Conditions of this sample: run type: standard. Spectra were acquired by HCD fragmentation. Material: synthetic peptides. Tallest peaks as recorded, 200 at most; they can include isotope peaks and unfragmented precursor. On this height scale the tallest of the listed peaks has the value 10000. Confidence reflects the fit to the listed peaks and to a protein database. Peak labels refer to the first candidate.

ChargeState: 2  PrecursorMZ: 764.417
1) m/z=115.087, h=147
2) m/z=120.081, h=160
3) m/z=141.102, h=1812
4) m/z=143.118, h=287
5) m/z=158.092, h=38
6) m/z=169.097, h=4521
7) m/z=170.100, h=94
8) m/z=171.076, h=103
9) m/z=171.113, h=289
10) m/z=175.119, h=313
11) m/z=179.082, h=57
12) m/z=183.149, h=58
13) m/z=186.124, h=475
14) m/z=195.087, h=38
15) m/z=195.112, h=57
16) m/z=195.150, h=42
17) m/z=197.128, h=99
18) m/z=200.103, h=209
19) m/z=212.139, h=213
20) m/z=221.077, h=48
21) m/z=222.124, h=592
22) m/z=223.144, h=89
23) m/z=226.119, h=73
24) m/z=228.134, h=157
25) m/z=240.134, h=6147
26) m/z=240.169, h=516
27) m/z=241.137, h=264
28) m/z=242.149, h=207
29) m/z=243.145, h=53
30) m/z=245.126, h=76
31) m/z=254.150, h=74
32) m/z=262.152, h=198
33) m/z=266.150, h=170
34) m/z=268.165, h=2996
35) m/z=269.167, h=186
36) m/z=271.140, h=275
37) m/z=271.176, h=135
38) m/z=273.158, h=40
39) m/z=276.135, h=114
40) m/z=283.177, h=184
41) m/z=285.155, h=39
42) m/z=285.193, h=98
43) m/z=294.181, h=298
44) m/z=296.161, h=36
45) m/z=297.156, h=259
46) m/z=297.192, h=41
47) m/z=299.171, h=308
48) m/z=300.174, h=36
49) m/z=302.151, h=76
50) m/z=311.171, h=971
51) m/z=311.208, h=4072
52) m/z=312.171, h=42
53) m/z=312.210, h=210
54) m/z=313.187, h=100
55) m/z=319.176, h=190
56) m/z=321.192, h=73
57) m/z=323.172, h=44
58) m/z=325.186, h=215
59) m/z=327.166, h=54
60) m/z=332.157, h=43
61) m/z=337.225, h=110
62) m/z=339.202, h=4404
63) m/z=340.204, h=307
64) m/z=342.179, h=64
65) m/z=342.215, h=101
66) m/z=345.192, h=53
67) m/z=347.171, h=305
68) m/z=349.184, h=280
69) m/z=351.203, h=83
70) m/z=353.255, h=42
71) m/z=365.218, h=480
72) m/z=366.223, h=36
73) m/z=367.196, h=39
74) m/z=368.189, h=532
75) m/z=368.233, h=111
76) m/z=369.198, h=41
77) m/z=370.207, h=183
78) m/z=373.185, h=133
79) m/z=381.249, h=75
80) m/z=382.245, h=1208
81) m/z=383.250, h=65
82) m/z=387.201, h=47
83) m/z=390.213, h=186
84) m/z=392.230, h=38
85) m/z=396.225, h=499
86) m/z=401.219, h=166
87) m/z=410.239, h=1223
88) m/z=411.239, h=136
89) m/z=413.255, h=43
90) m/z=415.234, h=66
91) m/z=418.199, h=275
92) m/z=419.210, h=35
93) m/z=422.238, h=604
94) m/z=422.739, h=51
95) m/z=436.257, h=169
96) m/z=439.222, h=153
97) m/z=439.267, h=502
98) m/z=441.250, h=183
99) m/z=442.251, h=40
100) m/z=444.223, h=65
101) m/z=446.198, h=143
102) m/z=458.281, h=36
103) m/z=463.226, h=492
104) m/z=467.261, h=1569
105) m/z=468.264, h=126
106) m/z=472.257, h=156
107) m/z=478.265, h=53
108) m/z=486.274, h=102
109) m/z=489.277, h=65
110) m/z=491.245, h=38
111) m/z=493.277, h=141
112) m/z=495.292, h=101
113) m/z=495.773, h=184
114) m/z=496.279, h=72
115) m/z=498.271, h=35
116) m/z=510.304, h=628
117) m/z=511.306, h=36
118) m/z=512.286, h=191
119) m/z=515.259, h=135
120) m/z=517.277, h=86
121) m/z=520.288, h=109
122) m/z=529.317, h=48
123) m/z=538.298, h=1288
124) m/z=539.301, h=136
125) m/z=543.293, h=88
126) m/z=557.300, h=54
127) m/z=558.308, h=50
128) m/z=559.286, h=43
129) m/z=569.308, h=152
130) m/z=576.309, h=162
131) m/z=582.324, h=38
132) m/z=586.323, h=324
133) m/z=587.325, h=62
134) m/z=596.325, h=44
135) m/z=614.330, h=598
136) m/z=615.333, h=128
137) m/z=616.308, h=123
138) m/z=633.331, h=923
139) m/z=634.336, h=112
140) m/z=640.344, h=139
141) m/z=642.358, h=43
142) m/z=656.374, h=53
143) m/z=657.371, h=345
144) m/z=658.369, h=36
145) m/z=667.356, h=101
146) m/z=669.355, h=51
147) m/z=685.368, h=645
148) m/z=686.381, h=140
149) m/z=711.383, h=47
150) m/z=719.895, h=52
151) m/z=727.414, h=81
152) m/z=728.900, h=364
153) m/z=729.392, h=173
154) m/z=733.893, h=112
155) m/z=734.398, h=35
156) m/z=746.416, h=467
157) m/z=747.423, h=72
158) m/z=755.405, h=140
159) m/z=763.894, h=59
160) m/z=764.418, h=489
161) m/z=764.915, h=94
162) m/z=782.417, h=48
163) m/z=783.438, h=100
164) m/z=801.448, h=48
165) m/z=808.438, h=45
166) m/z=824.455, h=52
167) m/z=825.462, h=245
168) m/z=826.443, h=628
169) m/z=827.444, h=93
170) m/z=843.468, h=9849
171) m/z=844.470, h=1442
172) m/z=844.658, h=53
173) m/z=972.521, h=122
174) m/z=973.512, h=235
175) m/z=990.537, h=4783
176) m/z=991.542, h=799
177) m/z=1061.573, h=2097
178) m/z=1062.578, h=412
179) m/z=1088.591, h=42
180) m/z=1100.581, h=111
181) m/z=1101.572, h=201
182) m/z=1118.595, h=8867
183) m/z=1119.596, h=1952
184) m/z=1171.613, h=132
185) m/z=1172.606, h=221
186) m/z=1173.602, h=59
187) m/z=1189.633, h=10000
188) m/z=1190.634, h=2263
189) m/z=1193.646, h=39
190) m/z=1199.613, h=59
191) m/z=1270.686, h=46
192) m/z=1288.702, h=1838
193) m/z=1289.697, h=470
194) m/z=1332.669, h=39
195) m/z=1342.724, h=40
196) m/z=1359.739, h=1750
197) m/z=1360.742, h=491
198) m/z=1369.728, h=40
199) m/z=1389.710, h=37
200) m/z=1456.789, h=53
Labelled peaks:
120.081: immonium F
141.102: a2
143.118: int. AV-CO
158.092: y1-NH3
169.097: b2
170.100: b2 iso1
171.113: int. AV
175.119: y1
200.103: int. AGA
212.139: a3
222.124: b3-H2O
228.134: int. LN
240.134: b3
241.137: b3 iso1
242.149: int. AVA
245.126: y2-NH3
262.152: y2
268.165: int. PAV
269.167: int. PAV iso1
276.135: int. GAF
285.155: int. GLN
299.171: int. AVAG
300.174: int. AVAG iso1
311.208: a4
312.210: a4 iso1
321.192: b4-H2O
332.157: y3-NH3
339.202: b4
340.204: b4 iso1
347.171: int. AGAF
349.184: y3
373.185: int. GAFP
381.249: int. PLGL
382.245: a5
383.250: a5 iso1
392.230: b5-H2O
396.225: int. PAVAG
410.239: b5
411.239: b5 iso1
415.234: int. FPLG
422.238: y8++
422.739: y8++ iso1
439.267: a6
446.198: y4-NH3
463.226: y4
467.261: b6
468.264: b6 iso1
495.292: int. PLGLN
495.773: y9++
496.279: y9++ iso1
510.304: a7
511.306: a7 iso1
520.288: b7-H2O
538.298: b7
539.301: b7 iso1
559.286: y5-NH3
576.309: y5
582.324: int. PLGLNS
616.308: y6-NH3
633.331: y6
634.336: y6 iso1
657.371: a8
658.369: a8 iso1
667.356: b8-H2O
685.368: b8
719.895: y15-H2O++
728.900: y15++
729.392: y7-NH3
746.416: y7
747.423: y7 iso1
764.418: p++
764.915: p++ iso1
782.417: b9
825.462: y8-H2O
826.443: y8-NH3
827.444: y8-NH3 iso1
843.468: y8
844.470: y8 iso1
972.521: y9-H2O
973.512: y9-NH3
990.537: y9
991.542: y9 iso1
1061.573: y10
1062.578: y10 iso1
1100.581: y11-H2O
1101.572: y11-NH3
1118.595: y11
1119.596: y11 iso1
1171.613: y12-H2O
1172.606: y12-NH3
1173.602: y12-NH3 iso1
1189.633: y12
1190.634: y12 iso1
1270.686: y13-H2O
1288.702: y13
1289.697: y13 iso1
1359.739: y14
1360.742: y14 iso1
1456.789: y15
Top hit: APAVAGAFPLGLNSSR
Est. probability: 0.99
Modified residues: none; Elemental formula: C68H110N20O20; Calculated monoisotopic mass: 1526.8205 Da; Precursor neutral mass: 1526.819 Da; Order taken from the database: none